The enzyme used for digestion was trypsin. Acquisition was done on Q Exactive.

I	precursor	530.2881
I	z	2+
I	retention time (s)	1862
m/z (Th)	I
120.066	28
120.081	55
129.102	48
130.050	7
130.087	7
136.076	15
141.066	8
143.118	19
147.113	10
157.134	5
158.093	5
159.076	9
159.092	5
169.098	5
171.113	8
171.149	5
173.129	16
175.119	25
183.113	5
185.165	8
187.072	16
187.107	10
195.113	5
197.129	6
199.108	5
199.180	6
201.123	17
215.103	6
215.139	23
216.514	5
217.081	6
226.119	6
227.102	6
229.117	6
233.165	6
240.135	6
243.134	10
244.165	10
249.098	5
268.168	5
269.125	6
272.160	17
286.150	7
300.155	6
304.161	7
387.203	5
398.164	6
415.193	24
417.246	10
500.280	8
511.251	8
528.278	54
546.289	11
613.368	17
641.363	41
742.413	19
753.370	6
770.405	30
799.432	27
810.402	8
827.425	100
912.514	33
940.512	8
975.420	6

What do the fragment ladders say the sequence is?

The precursor appears at m/z 530.2881 with charge 2+; its neutral mass is 1058.562 Da.

In the b series, reading runs from the N-terminus and begins at a proton (1.007):
b2 286.150: +285.143 = maybe E + R, or V + W; order not shown
b3 415.193: +129.043 = E
b4 528.278: +113.085 = L/I
b5 641.363: +113.085 = L/I
b6 770.405: +129.042 = E
b7 827.425: +57.020 = G
b8 940.512: +113.087 = L/I
Step from the final b ion to the whole peptide (MH+ - H2O): 101.05 = T

Combined: [gap 285.143]ELLEGLT. These steps give only the mass of each gap. L is written for L/I.

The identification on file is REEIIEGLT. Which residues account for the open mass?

285.143 = RE (calculated 285.144)
The whole peptide comes to 1058.561 Da, against 1058.562 measured.

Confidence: very strong
Fragment assignments:
120.066	y1
286.150	b2
415.193	b3
528.278	b4
641.363	b5
770.405	b6
827.425	b7
940.512	b8
215.139	y2-H2O
272.160	y3-H2O
269.125	b2-NH3
398.164	b3-NH3
511.251	b4-NH3
810.402	b7-NH3
387.203	a3
500.280	a4
613.368	a5
742.413	a6
799.432	a7
912.514	a8
143.118	GL-CO internal
159.076	EG-CO internal
171.113	GL internal
187.072	EG internal
243.134	EI internal
300.155	IEG internal